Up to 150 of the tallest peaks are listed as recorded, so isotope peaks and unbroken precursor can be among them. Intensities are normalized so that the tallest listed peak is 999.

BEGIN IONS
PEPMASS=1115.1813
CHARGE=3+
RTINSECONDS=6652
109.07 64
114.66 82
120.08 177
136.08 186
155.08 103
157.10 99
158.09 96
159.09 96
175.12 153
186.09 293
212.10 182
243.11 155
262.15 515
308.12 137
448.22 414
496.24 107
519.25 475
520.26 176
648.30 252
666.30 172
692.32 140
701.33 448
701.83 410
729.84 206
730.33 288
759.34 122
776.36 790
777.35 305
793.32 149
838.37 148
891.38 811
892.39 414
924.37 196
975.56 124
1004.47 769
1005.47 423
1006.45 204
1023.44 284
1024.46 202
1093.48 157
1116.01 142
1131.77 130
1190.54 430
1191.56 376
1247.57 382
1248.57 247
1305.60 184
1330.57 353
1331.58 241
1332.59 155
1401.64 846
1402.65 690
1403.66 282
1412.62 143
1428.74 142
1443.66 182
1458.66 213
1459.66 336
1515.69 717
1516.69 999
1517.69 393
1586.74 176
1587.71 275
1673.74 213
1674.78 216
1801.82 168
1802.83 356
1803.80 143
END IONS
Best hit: NAGFDSFANVSYGLVGASAGGPGGWLDQEAGESR
Estimated probability: 99%
Close rivals: none
Chemical formula: C145H211N41O51
Calculated monoisotopic mass: 3342.5178 Da
Intensity explained: 85%
Backbone bonds with an ion: 22 of 33
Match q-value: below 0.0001
Source protein: Sortilin, putative (TGME49_290160, S8F3E1)
Protein positions: 890-923
Species: Toxoplasma gondii
Residues whose order the peaks leave open: N1-A2, F4-N9, S11-G13, G16-A17, P22-G23, G31-E32
Explained peaks: 1516.69 y(15)+ M+1, 1401.64 y(13)+, 891.38 y(8)+, 776.36 y(7)+, 1004.47 y(9)+, 1515.69 y(15)+, 1402.65 y(13)+ M+1, 262.15 y(2)+, 519.25 y(5)+, 701.33 y(13)++, 1190.54 y(10)+, 1005.47 y(9)+ M+1, 892.39 y(8)+ M+1, 448.22 y(4)+, 701.83 y(13)++ M+1, 1517.69 y(15)+ M+2, 1247.57 y(11)+, 1802.83 y(19)+ M+1, 1330.57 b(13)+, 1459.66 y(14)+ M+1, 777.35 y(7)+ M+1, 186.09 b(2)+, 730.33 y(14)++ M+1, 1023.44 b(10)+, 1403.66 y(13)+ M+2, 648.30 y(6)+, 1248.57 y(11)+ M+1, 1331.58 b(13)+ M+1, 1673.74 y(17)+, 1458.66 y(14)+, 729.84 y(14)++, 924.37 b(9)+, 136.08 immonium Y, 1443.66 b(14)+, 212.10 int. GGP, 120.08 immonium F, 1586.74 y(16)+, 520.26 y(5)+ M+1, 1801.82 y(19)+, 1093.48 b(11)-NH3+, 1332.59 b(13)+ M+2, 243.11 b(3)+, 175.12 y(1)+, 793.32 b(8)-NH3+, 692.32 y(13)-H2O++, 308.12 int. SYG, 759.34 y(7)-NH3+, 155.08 int. GP, 157.10 int. VG, 159.09 immonium W, 158.09 a(2)+

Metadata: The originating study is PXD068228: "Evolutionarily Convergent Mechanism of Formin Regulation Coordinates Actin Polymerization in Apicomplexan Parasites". In terms of species, the sample is from Toxoplasma gondii ME49. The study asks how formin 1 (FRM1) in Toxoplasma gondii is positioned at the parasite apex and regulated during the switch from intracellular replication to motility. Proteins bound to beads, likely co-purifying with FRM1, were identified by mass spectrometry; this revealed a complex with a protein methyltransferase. Recorded for this sample: strain: ME49; extract: in-gel tryptic digest. Digestion: trypsin. Run on Orbitrap Eclipse.